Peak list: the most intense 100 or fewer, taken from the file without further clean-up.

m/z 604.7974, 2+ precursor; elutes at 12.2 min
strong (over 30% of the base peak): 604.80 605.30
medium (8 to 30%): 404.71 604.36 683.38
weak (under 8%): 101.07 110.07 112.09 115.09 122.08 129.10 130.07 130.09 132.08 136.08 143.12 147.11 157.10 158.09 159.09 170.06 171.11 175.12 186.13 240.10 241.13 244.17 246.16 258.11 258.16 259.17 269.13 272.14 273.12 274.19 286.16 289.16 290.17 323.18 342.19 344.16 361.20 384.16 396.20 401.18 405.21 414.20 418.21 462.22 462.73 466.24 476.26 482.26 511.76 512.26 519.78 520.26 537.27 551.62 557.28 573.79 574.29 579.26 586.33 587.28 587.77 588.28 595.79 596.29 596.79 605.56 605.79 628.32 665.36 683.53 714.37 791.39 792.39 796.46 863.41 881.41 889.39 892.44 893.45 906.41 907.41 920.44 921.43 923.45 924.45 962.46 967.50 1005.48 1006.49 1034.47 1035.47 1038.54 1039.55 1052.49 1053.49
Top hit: WVDYARENR, confident
Modified residues: none; Monoisotopic mass: 1207.5734 Da; Mass error: +5.6 ppm; Cleavages seen: 7 of 8; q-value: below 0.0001; Protein match: LL-diaminopimelate aminotransferase (dapL, A0A8S0WVK0); Neutral mass: 1207.580 Da
Peak assignments: 605.30 parent^2+ iso1, 604.80 parent^2+, 404.71 y6^2+, 906.41 y7-NH3, 596.29 parent-NH3^2+, 175.12 y1, 258.16 a2, 289.16 y2, 405.21 y6^2+ iso1, 159.09 imm(W), 920.44 b7, 596.79 parent-NH3^2+ iso1, 791.39 b6, 1005.48 y8-NH3, 907.41 y7-NH3 iso1, 462.22 y7^2+, 1034.47 b8, 892.44 a7, 595.79 parent-H2O^2+, 511.76 y8^2+, 1006.49 y8-NH3 iso1, 923.45 y7, 628.32 y5-NH3, 286.16 b2, 112.09 imm(R-NH3), 1035.47 b8 iso1, 401.18 b3, 396.20 b6^2+, 792.39 b6 iso1, 462.73 y7^2+ iso1, 272.14 y2-NH3, 512.26 y8^2+ iso1, 290.17 y2 iso1, 557.28 y4-NH3, 924.45 y7 iso1, 893.45 a7 iso1, 418.21 y3, 136.08 imm(Y), 259.17 a2 iso1, 323.18 y5^2+, 158.09 y1-NH3, 520.26 int(YARE)
Probably mixed in: GVEQLPPAEAAK, 2+, precursor 605.33. Ions: 147.11 y1, 157.10 b2, 414.20 b4, 586.33 y6, 683.38 y7, 796.46 y8

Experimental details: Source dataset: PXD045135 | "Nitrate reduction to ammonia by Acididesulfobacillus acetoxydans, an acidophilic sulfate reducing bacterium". Sampled organism(s): Acididesulfobacillus acetoxydans. Sample details: strain: DSM 29876; material: cells; medium: anoxic basal medium with glycerol and yeast extract; time: mid-exponential phase; treatment: nitrate as electron acceptor (20 mM nitrate). Digestion enzyme: trypsin. The peptide ions were fragmented by HCD; the mass spectrometer was Orbitrap Exploris 480.